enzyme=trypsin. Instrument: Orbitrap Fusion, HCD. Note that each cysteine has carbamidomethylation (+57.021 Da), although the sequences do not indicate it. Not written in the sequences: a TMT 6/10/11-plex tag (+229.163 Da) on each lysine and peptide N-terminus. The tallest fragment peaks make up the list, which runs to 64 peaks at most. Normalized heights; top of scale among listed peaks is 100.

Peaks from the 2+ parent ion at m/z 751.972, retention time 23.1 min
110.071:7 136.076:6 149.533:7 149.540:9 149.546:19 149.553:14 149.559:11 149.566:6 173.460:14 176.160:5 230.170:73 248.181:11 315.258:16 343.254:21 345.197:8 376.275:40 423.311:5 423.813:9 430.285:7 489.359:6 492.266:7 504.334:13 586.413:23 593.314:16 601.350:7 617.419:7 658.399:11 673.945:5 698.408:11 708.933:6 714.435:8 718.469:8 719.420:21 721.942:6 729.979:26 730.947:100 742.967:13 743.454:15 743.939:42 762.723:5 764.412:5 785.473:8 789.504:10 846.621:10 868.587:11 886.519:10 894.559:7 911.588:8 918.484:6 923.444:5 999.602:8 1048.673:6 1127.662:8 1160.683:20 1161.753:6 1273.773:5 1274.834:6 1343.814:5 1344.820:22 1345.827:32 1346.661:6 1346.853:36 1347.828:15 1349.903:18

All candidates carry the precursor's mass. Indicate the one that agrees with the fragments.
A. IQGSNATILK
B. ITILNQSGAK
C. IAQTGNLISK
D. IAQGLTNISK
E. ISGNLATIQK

It is E, ISGNLATIQK. The b and y ion matches total 5 for A, 7 for B, 4 for C, 4 for D and 14 for E.

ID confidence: confident
Interpreted peaks:
m/z 230.17: whole tag
m/z 315.26: a1
m/z 343.25: b1
m/z 376.28: y1
m/z 430.29: b2
m/z 504.33: y2
m/z 601.35: b4
m/z 617.42: y3
m/z 714.44: b5
m/z 718.47: y4
m/z 742.97: precursor-H2O 2+
m/z 743.45: precursor-NH3 2+
m/z 785.47: b6
m/z 789.50: y5
m/z 886.52: b7
m/z 999.60: b8
m/z 1127.66: b9
m/z 1160.68: y9